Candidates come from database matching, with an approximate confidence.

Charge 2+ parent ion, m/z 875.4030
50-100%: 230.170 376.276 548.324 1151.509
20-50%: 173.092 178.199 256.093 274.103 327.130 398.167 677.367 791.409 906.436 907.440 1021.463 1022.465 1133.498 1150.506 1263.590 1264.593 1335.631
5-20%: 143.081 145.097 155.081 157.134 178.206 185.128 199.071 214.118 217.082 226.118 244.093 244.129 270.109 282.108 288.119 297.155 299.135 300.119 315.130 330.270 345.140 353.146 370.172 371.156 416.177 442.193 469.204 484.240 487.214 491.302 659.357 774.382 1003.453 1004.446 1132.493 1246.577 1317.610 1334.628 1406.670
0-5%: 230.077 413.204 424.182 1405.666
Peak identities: {"376.276": "y1", "491.302": "y2", "548.324": "y3", "677.367": "y4", "791.409": "y5", "906.436": "y6", "1021.463": "y7", "1150.506": "y8", "1263.590": "y9", "1334.628": "y10", "1405.666": "y11", "274.103": "b3", "345.140": "b4", "416.177": "b5", "487.214": "b6", "659.357": "y4-H2O", "774.382": "y5-NH3", "1003.453": "y7-H2O", "1004.446": "y7-NH3", "1132.493": "y8-H2O", "1317.610": "y10-NH3", "256.093": "b3-H2O", "327.130": "b4-H2O", "398.167": "b5-H2O", "469.204": "b6-H2O", "143.081": "AA internal", "145.097": "TA-CO internal", "155.081": "TA-H2O internal", "157.134": "AL-CO internal", "173.092": "TA internal", "185.128": "AL internal", "199.071": "DT-H2O internal", "214.118": "AAA internal", "217.082": "DT internal", "226.118": "TAA-H2O internal", "230.077": "DN internal", "244.093": "NE internal", "244.129": "TAA internal", "270.109": "DTA-H2O internal", "288.119": "DTA internal", "230.170": "intact tag", "907.440": "y6+i", "1022.465": "y7+i"}
Putative peptide: GDTAAALEDDNEGDK[TMT6plex]
Confidence: confident, 99%
Alternatives: none
Elemental formula: C67[13C]4H113N18[15N]O32; Calculated monoisotopic mass: 1748.7904 Da; Error: +0.6 ppm; Cleavages seen: 12 of 14; Protein: Eukaryotic translation initiation factor 5B (Eif5b, Q05D44); Position in protein: 298-312; Observed mass: 1748.791 Da

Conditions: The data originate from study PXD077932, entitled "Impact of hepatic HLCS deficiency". The origin of the sample is Mus musculus. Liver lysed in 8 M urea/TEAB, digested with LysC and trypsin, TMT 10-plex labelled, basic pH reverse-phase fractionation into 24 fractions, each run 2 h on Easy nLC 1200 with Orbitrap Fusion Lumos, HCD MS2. Recorded for this sample: run type: fraction series; material: liver; genotype: Hlcs floxed; time: 24 h fasted; tmt mix: eGFP-injected control and iCre-injected Hlcs liver knockout; fraction: 6. The peptides come from proteins digested with trypsin. Acquired on Orbitrap Fusion Lumos with HCD.